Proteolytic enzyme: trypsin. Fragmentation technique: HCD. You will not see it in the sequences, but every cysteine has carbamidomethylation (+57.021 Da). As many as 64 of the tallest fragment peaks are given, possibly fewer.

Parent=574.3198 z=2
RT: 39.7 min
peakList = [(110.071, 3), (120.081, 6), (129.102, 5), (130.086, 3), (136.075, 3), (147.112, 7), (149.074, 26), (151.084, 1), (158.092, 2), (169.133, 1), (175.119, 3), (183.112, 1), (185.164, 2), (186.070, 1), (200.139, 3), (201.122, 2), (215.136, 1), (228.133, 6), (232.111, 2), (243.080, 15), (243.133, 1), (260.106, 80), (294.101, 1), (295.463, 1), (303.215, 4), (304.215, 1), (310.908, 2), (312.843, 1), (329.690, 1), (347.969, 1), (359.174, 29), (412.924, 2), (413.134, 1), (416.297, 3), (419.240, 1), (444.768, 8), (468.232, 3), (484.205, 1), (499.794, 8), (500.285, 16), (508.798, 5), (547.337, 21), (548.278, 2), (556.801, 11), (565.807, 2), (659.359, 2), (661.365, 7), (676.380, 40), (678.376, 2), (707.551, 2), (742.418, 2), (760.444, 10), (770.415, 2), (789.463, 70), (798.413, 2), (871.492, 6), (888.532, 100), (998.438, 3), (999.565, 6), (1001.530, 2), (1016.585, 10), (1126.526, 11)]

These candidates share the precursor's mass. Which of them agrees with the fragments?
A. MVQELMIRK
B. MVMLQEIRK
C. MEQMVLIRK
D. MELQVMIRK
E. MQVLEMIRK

Candidate E. b and y ions that find a matching peak: 9 for A, 6 for B, 6 for C, 7 for D and 13 for E.

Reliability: near certain, 99%
Interpreted peaks: 147.112 y1; 303.215 y2; 416.297 y3; 547.337 y4; 676.380 y5; 789.463 y6; 888.532 y7; 444.768 y7++; 1016.585 y8; 508.798 y8++; 260.106 b2; 359.174 b3; 1001.530 b8; 129.102 y1-H2O; 130.086 y1-NH3; 659.359 y5-NH3; 329.690 y5-H2O++; 999.565 y8-NH3; 499.794 y8-H2O++; 500.285 y8-NH3++; 243.080 b2-NH3; 232.111 a2; 565.807 precursor-NH3++; 200.139 int QV-CO; 215.136 int LE-CO; 228.133 int QV; 243.133 int LE